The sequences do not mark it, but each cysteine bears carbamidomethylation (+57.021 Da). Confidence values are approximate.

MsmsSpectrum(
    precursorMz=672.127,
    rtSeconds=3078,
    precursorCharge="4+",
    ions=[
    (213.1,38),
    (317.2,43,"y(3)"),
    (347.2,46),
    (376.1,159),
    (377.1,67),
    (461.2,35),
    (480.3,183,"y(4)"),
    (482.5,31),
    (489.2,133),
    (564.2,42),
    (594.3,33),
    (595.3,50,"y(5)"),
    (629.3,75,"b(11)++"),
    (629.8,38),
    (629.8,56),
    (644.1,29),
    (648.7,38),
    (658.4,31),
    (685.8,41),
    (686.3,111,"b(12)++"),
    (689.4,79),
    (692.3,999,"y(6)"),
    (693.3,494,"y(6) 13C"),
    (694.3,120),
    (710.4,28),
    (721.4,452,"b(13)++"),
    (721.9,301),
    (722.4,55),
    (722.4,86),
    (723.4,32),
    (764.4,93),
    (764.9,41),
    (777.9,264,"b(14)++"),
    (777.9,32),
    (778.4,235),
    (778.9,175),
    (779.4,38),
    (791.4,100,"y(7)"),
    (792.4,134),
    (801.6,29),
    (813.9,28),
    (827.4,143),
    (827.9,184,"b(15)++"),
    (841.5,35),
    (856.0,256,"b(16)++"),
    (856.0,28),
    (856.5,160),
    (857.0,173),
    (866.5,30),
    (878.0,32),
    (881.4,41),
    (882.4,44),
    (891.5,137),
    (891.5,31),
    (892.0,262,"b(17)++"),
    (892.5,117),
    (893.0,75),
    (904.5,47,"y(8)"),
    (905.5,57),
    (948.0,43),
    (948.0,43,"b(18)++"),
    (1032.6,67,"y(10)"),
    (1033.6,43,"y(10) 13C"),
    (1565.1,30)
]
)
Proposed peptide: IAEVYHGRLAM(ox)LAIVGALVPDYLGK
Posterior probability: 0.98
Modified residues: oxidation on M11
Elemental formula: C124H201N31O33S
Explained intensity: 51%
Cleavages seen: 12 of 24
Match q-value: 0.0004
Precursor neutral mass: 2684.479 Da

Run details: The sample was prepared from Euglena gracilis. Recorded for this sample: strain: NIES-48; material: cells; treatment: aerobic; medium: nitrogen-free modified Cramer-Myers medium pH 3.5; extract: K-epsilon-GG ubiquitin remnant peptide enrichment; method: timsTOF HT, 60 min gradient, DDA. Digestion: trypsin. Fragment m/z values are accurate only to about 0.5.